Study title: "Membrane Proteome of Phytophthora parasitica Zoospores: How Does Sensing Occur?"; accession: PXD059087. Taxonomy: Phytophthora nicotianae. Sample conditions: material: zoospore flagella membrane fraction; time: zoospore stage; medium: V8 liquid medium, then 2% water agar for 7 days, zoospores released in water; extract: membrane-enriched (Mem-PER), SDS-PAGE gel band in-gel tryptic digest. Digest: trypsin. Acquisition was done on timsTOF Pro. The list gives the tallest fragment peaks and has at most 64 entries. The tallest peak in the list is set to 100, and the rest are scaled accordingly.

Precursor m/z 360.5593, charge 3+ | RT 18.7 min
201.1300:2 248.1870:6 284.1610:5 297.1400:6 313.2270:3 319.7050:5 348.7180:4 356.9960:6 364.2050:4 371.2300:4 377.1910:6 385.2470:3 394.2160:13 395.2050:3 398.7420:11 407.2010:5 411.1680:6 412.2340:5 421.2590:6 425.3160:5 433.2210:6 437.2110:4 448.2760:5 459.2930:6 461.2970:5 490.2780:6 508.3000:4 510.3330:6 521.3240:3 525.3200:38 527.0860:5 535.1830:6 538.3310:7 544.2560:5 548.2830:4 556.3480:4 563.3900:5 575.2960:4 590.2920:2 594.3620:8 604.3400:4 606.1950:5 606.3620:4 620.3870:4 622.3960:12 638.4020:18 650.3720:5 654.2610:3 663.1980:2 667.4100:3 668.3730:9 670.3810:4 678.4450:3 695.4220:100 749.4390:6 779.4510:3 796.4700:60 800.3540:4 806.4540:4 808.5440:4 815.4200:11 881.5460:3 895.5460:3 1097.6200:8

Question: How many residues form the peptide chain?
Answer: It contains 10 residues.

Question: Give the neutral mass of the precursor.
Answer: Take the m/z, subtract 1.00728, multiply what remains by 3, and you get 1078.656 Da.

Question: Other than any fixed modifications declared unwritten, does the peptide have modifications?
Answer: No reportable modification.

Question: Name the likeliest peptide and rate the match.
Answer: {"ALVTGILQHK": 0.99}

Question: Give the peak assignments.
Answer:
y5(2+) 319.7050
int LVTG 371.2300
b4 385.2470
y3-NH3 395.2050
y7(2+) 398.7420
y3 412.2340
y8(2+) 448.2760
y4-NH3 508.3000
y4 525.3200
y5 638.4020
y6 695.4220
y7-NH3 779.4510
y7 796.4700
y8 895.5460

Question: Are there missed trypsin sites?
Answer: Count: 0.

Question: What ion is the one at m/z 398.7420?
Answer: The peak at m/z 398.7420 belongs to y7(2+), i.e. the last 7 residues (TGILQHK), charge 2+.

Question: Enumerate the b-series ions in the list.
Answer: b4.

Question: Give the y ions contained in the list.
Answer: y3, y4, y5, y6, y7 and y8.